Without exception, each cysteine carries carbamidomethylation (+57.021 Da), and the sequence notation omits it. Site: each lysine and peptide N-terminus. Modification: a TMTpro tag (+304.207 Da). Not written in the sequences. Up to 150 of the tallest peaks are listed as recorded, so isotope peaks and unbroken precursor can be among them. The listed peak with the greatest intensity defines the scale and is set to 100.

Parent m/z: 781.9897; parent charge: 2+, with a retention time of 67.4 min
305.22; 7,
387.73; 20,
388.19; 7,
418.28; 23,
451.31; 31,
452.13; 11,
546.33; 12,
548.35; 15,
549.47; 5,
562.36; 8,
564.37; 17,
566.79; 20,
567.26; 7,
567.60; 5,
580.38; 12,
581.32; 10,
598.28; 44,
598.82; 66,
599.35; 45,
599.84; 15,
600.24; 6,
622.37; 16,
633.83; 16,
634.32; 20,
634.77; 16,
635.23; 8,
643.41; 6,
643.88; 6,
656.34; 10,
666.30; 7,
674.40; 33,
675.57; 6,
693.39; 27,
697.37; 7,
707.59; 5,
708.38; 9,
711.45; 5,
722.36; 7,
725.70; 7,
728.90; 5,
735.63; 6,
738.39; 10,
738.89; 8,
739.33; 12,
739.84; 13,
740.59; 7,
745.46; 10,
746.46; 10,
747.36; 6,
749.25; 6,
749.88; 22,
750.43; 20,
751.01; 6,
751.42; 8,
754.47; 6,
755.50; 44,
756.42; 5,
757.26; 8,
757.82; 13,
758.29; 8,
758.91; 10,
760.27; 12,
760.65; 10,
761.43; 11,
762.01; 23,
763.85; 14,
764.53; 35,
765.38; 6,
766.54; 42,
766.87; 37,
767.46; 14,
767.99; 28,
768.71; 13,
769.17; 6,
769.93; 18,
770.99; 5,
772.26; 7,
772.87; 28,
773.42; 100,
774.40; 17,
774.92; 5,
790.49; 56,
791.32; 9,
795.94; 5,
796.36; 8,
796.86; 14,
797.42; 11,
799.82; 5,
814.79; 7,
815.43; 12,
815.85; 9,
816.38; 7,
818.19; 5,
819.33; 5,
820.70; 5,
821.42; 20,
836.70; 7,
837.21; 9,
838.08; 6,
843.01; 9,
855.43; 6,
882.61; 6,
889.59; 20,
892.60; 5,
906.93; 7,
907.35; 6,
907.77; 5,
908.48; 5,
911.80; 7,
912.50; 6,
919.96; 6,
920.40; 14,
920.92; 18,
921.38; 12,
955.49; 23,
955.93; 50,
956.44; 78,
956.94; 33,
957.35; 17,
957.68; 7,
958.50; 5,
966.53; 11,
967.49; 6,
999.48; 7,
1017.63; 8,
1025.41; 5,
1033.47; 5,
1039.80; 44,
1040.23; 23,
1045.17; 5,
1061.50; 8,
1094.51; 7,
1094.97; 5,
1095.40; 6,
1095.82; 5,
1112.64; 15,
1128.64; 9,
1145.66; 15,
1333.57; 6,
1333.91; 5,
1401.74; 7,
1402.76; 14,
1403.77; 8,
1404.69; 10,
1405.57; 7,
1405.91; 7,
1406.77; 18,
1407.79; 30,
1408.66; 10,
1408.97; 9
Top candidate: LQQVPELK
How sure: high, 99%
Could also be: none in contention
Modifications: only the fixed ones
Calculated monoisotopic mass: 1561.9689 Da
Error: -2.6 ppm
Backbone bonds with an ion: 7 of 7
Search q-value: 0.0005
Protein: TBC1 domain family member 17 (TBC1D17, Q9HA65)
Protein positions: 296-303
Protein's organism: Homo sapiens
Measured neutral mass: 1561.965 Da
Labelled peaks: b1 (418.28), y1 (451.31), y1 iso1 (452.13), b2 (546.33), y2 (564.37), b3-18 (656.34), b3 (674.40), b3 iso1 (675.57), y3 (693.39), a4 (745.46), b4-18 (755.50), precursor-18^2 (772.87), y4 (790.49), y4 iso1 (791.32), y5 (889.59), b6 (999.48), y6 (1017.63), b7 (1112.64), y7-17 (1128.64), y7 (1145.66)

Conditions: Taxon: Homo sapiens. Sample conditions: strain: Ramos; material: cells; extract: streptavidin enrichment of probe-labelled proteins (protein-directed ABPP); method: TMT multiplex, MS3, Orbitrap; multiplexed conditions: DMSO or competitors FWG-1A, FWG-1B, FWG-2A, FWG-2B (50 µM, 3 h) followed by alkyne probes FWG-3A, FWG-3B, FWG-4A, FWG-4B (10 µM, 1 h); fraction: 08. Peptides were generated by digestion with trypsin. Peptide fragmentation: CID. Fragments were measured at unit resolution, so match them within 0.5 m/z.